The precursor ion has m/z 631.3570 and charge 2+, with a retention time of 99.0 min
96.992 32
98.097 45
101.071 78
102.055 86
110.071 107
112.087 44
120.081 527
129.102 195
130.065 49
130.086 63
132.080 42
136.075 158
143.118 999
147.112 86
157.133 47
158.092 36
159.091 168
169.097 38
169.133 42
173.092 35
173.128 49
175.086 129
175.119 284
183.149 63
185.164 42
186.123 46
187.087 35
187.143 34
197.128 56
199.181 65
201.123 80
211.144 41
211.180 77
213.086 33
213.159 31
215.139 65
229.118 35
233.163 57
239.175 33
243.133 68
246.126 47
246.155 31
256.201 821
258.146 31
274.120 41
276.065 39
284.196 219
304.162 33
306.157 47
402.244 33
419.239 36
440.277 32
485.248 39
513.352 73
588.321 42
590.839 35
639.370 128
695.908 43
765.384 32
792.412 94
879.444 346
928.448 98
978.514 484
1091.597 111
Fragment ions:
mz,ion
175.12,y1 +R
246.16,y2 +A
402.24,y4 +GV
588.32,y5 +W
792.41,y7 +GF
879.44,y8 +S
978.51,y9 +V
1091.60,y10 +L
284.20,b2 +[Carbamidomethyl]-LL
158.09,y1-NH3
143.12,a1
256.20,a2
185.16,int. LV-CO
213.16,int. LV
112.09,R-NH3 immonium
120.08,F immonium
159.09,W immonium
Top candidate: [Carbamidomethyl]-LLVSGFWGVAR
ID confidence: 85%
Lower-ranked matches: other, probability 15%
Mods: carbamidomethylation on the N-terminus
Formula: C60H92N16O14
Mass error: +1.2 ppm
Backbone bonds with an ion: 8 of 10
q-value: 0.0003
Taxon: Homo sapiens

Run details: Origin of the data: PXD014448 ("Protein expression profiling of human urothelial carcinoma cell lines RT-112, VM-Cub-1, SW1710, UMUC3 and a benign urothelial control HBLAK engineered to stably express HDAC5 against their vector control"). Sampled organism(s): Homo sapiens. Conditions of this sample: strain: UM-UC-3; material: cultured cells; genotype: HDAC5 overexpression (lentiviral); health: urothelial carcinoma; medium: DMEM GlutaMAX with 10% fetal calf serum. The proteins had been digested by trypsin. The measurements used Q Exactive as the mass spectrometer and HCD for fragmentation.